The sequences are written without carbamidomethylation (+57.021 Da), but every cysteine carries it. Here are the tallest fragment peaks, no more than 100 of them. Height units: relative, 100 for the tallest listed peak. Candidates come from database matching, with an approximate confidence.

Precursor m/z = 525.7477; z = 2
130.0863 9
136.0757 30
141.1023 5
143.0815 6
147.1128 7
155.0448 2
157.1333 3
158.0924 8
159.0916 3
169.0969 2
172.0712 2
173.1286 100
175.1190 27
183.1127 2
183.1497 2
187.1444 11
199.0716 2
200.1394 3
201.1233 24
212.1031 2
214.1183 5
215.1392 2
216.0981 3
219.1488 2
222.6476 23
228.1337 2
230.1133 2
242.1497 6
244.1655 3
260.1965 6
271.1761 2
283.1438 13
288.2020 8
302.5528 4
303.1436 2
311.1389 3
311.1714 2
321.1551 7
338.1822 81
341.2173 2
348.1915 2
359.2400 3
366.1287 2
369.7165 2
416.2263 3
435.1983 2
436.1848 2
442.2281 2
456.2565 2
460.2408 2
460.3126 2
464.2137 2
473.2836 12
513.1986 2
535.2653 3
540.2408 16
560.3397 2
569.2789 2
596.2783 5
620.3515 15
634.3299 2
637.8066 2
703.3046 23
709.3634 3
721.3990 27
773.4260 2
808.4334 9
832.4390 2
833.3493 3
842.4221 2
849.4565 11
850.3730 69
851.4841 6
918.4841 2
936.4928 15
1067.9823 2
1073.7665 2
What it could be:
1. TVFYSDYR (prob. 99%)
Formula: C49H67N11O15
Bond coverage: 5 of 7
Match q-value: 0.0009
Protein match: Sigma factor sigB regulation protein rsbQ (KK1_028932, A0A151S383)
Position in protein: 207-214
Organism: Cajanus cajan
Peak assignments: 175.1190 y1 | 338.1822 y2 | 540.2408 y4 | 703.3046 y5 | 850.3730 y6 | 201.1233 b2 | 348.1915 b3 | 158.0924 y1-17 | 321.1551 y2-17 | 435.1983 y3-18 | 436.1848 y3-17 | 833.3493 y6-17 | 183.1127 b2-18 | 173.1286 a2 | 283.1438 internal FY-28 | 311.1389 internal FY | 366.1287 internal YSD | 513.1986 internal FYSD | 136.0757 imm Y

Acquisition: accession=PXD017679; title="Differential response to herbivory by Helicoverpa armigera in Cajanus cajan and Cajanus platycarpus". The sample was obtained from Cajanus cajan. Conditions of this sample: material: leaf. Digest: trypsin. MS/MS acquired on Q Exactive HF.